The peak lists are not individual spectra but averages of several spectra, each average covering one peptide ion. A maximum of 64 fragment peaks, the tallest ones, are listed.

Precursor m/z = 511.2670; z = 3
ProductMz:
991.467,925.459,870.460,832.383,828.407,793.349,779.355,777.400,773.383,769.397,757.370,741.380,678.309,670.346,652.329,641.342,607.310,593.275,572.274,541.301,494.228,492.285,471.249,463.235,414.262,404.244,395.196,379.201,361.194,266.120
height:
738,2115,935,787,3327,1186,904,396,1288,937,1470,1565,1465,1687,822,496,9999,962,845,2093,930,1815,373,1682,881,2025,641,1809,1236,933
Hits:
1. HQLLDPSAEHGVTK - 99%
Modified residues: none | Monoisotopic mass: 1530.7791 Da | Intensity explained: 75% | Protein: Cysteine proteinase 1 (CCP1, Q10716) | Position in protein: 82-95
Fragment assignments: 266.12 [b2], 361.19 [b3-H2O], 379.20 [b3], 395.20 [int(HGVT)], 404.24 [y4], 463.24 [y9++], 492.29 [b4], 541.30 [y5], 593.28 [b11++], 607.31 [b5], 652.33 [y6-H2O], 670.35 [y6], 741.38 [y7], 773.38 [b7-H2O], 828.41 [y8], 925.46 [y9], 991.47 [b9]

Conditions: Organism: Zea mays. Fragmentation type: CID.